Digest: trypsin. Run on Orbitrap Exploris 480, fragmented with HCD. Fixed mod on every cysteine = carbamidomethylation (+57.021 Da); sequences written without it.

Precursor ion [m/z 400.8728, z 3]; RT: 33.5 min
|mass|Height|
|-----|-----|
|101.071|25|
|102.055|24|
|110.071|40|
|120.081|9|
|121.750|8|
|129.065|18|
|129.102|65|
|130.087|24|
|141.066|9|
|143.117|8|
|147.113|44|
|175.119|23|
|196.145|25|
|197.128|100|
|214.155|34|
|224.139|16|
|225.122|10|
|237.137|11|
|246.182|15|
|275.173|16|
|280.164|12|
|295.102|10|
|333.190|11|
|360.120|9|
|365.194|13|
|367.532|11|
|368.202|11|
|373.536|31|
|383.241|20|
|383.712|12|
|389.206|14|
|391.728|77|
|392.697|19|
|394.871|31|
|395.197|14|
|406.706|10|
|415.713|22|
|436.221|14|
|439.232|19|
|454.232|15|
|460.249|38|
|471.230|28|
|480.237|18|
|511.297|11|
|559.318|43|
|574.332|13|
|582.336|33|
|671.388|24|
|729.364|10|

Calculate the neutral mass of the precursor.
1199.597 Da [(m/z − 1.00728) × 3].

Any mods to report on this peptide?
Yes. Present: oxidation on M5.

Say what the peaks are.
a1 at 101.07, E immonium at 102.06, H immonium at 110.07, y1-H2O at 129.10, y1-NH3 at 130.09, y1 at 147.11, a2 at 214.16, b2-H2O at 224.14, b2-NH3 at 225.12, y2 at 246.18, y6-CH4SO^2 at 333.19, y6^2 at 365.19, y3 at 383.24, y7-CH4SO^2 at 383.71, precursor-H2O^3 at 394.87, precursor-NH3^3 at 395.20, y7-H2O^2 at 406.71, y7^2 at 415.71, b4-H2O at 454.23, y8-H2O^2 at 471.23, y8^2 at 480.24, y4 at 511.30, y5 at 582.34, y6 at 729.36

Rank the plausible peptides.
QLETM(+15.99)AQHVK
Probability correct: 0.99
Alternatives: -

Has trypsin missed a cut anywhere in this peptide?
No missed sites.

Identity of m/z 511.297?
m/z 511.297 is y4: the last 4 residues (QHVK), charge 1+.